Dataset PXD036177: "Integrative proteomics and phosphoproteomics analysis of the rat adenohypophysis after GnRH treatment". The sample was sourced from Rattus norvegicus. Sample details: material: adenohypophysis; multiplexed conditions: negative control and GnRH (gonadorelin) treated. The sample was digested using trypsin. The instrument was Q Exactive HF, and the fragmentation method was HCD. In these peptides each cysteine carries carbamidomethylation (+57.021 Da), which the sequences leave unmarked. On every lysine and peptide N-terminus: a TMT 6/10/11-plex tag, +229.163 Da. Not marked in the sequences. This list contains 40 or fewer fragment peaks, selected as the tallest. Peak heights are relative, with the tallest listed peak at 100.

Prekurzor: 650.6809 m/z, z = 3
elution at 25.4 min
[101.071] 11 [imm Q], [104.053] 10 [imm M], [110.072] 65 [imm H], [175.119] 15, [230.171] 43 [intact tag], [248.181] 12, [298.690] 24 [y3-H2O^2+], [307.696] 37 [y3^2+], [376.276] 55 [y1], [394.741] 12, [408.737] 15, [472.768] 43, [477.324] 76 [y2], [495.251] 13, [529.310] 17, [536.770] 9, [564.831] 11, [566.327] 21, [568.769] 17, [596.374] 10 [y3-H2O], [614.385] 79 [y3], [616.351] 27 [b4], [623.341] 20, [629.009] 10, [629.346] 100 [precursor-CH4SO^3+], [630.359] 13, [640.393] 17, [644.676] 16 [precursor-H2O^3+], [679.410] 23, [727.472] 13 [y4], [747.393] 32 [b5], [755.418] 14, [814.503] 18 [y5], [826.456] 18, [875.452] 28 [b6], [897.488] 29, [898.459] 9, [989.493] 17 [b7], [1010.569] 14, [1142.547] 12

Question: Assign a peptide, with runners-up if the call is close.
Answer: LESGMQNM[Oxidation]SIHTK
Assignment confidence: 99%

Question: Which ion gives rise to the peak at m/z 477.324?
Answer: mz=477.324; ion=y2; description=the last 2 residues (TK), charge 1+

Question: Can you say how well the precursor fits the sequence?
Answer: The theoretical value, m/z 650.6778, yields a relative error of +4.7 ppm.

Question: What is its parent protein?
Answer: Keratin, type II cytoskeletal 8 (Krt8, Q10758), residues 402 to 414 (other genes whose proteins hold it: 1).